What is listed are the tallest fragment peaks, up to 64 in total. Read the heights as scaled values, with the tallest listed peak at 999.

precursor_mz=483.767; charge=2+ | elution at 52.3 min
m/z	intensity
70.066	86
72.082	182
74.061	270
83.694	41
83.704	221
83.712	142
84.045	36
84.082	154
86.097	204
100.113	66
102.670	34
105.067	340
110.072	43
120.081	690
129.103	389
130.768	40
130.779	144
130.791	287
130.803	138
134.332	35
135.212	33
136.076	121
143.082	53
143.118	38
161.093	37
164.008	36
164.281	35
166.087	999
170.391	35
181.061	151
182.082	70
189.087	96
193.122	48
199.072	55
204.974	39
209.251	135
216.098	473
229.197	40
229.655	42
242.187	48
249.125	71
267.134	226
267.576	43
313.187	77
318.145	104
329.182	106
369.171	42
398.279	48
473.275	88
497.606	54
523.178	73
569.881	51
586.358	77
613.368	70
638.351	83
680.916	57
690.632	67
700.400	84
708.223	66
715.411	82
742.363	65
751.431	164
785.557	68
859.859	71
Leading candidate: SQLKGVSTF
Chance of being right: 99%
Modified residues: none; Monoisotopic mass: 965.5182 Da; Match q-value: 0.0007; Protein: DNA mismatch repair protein Msh2 (MSH2, P43246); Position in protein: 717-725; Organism: Homo sapiens; Residues whose order the peaks leave open: S1-Q2, K4-V6
Fragment annotation: 166.087 -> y1; 267.134 -> y2; 638.351 -> y6; 751.431 -> y7; 216.098 -> b2; 329.182 -> b3; 613.368 -> b6; 700.400 -> b7; 249.125 -> y2-H2O; 199.072 -> b2-NH3; 161.093 -> internal ST-CO; 189.087 -> internal ST; 242.187 -> internal LK; 398.279 -> internal LKGV; 72.082 -> imm. V; 74.061 -> imm. T; 84.045 -> imm. Q-NH3; 84.082 -> imm. K-NH3; 86.097 -> imm. L/I; 120.081 -> imm. F

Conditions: Sample source (organism): Homo sapiens. Data were acquired on peptides that had not been treated with a protease. Instrument: Q Exactive HF.